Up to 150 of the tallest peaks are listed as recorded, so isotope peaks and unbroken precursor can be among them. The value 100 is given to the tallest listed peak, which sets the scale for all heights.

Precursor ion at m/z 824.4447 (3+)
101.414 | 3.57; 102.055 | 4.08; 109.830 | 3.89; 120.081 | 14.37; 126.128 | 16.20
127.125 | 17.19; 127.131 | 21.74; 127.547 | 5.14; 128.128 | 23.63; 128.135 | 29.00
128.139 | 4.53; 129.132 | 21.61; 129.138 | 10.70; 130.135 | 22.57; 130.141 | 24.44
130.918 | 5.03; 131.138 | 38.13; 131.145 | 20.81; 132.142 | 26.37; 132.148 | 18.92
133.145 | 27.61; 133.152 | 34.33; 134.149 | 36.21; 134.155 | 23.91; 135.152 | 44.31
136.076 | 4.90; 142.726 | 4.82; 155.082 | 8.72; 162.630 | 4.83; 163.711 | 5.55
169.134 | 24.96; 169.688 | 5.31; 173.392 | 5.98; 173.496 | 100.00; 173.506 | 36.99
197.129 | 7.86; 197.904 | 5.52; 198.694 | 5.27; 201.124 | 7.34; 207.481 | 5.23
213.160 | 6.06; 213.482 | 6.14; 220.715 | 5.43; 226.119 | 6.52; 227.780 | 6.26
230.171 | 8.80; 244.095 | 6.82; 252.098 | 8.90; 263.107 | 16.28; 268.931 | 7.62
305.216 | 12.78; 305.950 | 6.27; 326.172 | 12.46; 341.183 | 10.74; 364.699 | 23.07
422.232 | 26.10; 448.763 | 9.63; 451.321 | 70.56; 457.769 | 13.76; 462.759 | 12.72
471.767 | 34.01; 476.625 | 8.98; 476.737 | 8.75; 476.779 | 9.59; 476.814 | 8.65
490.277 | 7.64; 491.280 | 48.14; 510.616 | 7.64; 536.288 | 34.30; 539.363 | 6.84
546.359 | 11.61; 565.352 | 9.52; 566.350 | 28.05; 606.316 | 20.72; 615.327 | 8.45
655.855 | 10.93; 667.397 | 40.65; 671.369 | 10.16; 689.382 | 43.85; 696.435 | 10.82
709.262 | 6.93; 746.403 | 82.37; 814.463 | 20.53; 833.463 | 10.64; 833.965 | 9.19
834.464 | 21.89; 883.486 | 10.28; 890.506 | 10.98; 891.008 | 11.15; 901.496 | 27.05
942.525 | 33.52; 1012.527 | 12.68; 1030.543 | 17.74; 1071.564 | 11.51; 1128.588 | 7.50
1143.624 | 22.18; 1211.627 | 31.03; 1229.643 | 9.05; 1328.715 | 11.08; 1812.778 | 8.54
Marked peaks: y1 = 451.321; y2 = 566.350; y3 = 667.397; y4 = 814.463; y5 = 901.496; y6 = 1030.543; y7 = 1143.624; b2 = 491.280; b4 = 689.382; b5 = 746.403; b7 = 942.525; b8 = 1071.564; b9 = 1128.588; b10 = 1229.643; b11 = 1328.715; y5-H2O = 883.486; y6-H2O = 1012.527; b4-H2O = 671.369; b10-H2O = 1211.627; int. GP = 155.082; int. PV-CO = 169.134; int. PV = 197.129; int. TV = 201.124; int. VI = 213.160; int. PVE = 326.172; E immonium = 102.055; F immonium = 120.081; cleaved tag = 305.216; reporter ion = 126.128; reporter ion = 127.125; reporter ion = 127.131; reporter ion = 128.128; reporter ion = 128.135; reporter ion = 128.139; reporter ion = 129.132; reporter ion = 129.138; reporter ion = 130.135; reporter ion = 130.141; reporter ion = 131.138; reporter ion = 131.145; reporter ion = 132.142; reporter ion = 132.148; reporter ion = 133.145; reporter ion = 133.152; reporter ion = 134.149; reporter ion = 134.155; reporter ion = 135.152
Shortlist:
- [TMTpro]-ADPTGPVEGTVIESFTDK[TMTpro] (99%)
Backbone bonds with an ion: 14 of 17
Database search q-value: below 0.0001
Organism: Mus musculus
Residues whose order the peaks leave open: A1-D2, P3-T4, P6-V7

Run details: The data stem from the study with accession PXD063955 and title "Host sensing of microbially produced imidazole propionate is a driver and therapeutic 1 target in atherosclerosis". Species of origin: Mus musculus. Protein digestion was performed with trypsin. The mass spectrometer used was Orbitrap Fusion, with HCD as the fragmentation method.